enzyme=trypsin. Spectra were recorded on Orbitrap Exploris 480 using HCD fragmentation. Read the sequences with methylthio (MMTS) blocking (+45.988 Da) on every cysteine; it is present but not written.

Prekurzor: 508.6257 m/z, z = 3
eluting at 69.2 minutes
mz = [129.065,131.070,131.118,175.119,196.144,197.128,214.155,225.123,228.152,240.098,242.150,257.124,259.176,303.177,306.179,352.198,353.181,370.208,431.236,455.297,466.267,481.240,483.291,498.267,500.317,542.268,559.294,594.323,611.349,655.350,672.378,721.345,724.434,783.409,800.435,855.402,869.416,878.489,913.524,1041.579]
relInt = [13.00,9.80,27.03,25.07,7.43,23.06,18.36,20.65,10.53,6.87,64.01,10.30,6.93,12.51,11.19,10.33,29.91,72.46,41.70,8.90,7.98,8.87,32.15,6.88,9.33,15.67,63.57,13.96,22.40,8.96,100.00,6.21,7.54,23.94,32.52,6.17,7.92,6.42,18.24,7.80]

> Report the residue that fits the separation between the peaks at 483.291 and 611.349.
The interval measures 128.058 and matches glutamine (Q), residue mass 128.059.

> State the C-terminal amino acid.
Arginine, R.

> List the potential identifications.
- LQQIQLQLQQQR (99%)

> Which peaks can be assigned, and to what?
y5 672.378, b3 370.208, b2 242.150, y4 559.294, y3 431.236, y6 800.435, b4 483.291, b3-NH3 353.181, y1 175.119, y6-NH3 783.409, b5 611.349, b2-NH3 225.123, a2 214.155, y7 913.524, y4-NH3 542.268, b5-NH3 594.323, y2 303.177, b3-H2O 352.198, int(QQ) 257.124, y5-NH3 655.350, a4 455.297, b4-NH3 466.267, y8 1041.579, b6 724.434, int(QQIQ) 498.267

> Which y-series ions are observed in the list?
y1, y2, y3, y4, y5, y6, y7 and y8.